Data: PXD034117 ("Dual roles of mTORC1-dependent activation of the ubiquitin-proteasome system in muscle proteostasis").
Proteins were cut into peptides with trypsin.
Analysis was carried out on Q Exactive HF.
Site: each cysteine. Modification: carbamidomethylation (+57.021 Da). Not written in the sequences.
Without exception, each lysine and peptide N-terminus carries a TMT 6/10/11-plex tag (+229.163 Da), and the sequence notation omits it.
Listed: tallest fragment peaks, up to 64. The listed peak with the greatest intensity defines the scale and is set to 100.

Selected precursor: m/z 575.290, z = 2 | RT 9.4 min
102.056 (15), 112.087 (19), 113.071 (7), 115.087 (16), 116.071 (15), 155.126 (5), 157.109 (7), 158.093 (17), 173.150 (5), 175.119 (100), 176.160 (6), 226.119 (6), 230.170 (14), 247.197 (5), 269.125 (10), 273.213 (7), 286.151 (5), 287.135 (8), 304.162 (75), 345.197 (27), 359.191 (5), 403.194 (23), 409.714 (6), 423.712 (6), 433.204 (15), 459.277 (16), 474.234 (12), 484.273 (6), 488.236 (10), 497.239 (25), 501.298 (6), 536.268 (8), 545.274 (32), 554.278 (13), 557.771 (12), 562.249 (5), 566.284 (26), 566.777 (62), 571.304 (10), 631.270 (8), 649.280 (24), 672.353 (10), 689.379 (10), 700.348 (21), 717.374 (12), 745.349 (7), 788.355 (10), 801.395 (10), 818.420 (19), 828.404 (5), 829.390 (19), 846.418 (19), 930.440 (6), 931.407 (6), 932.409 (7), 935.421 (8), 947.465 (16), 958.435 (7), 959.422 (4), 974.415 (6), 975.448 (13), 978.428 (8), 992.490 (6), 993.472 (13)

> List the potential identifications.
DRSEEER, high

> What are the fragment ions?
102.056: immonium E; 112.087: immonium R-NH3; 157.109: y1-H2O; 158.093: y1-NH3; 175.119: y1; 230.170: tag ion; 286.151: y2-H2O; 287.135: y2-NH3; 304.162: y2; 345.197: b1; 359.191: b4++; 403.194: y6++; 423.712: b5++; 433.204: y3; 484.273: b2-NH3; 488.236: b6++; 501.298: b2; 562.249: y4; 566.284: precursor-H2O++; 566.777: precursor-NH3++; 571.304: b3-NH3; 631.270: y5-H2O; 649.280: y5; 689.379: a4; 700.348: b4-NH3; 717.374: b4; 788.355: y6-NH3; 818.420: a5; 828.404: b5-H2O; 829.390: b5-NH3; 846.418: b5; 958.435: b6-NH3

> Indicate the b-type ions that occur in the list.
b1, b2, b4, b5 and b6.